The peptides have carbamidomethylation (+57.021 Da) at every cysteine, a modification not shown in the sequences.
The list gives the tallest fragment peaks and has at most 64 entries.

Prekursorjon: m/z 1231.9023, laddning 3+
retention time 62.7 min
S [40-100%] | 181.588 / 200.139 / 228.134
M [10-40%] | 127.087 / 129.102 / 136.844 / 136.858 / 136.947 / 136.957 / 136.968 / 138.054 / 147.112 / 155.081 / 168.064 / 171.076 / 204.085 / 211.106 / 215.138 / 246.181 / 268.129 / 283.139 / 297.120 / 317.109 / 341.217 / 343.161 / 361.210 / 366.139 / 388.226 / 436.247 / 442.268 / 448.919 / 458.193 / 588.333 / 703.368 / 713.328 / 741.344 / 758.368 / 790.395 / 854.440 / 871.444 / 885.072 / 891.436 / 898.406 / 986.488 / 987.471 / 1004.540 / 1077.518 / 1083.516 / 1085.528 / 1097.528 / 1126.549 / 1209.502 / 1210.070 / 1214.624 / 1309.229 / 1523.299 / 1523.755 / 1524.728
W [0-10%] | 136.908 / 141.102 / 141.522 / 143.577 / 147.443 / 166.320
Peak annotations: none made
Best hit: none found
Neutral mass: 3692.685 Da

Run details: Sample source (organism): Homo sapiens. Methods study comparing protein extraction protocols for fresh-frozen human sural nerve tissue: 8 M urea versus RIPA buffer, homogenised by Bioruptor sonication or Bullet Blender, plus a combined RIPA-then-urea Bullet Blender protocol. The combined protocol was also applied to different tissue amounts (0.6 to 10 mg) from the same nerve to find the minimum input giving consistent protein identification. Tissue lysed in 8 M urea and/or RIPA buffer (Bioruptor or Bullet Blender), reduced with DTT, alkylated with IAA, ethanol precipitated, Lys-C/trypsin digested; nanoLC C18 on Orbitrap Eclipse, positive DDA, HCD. Sample conditions: material: sural nerve tissue, fresh frozen; extract: 8 M urea, Bioruptor sonication. Enzyme: trypsin. Tandem mass spectra were obtained on Orbitrap Eclipse by means of HCD fragmentation.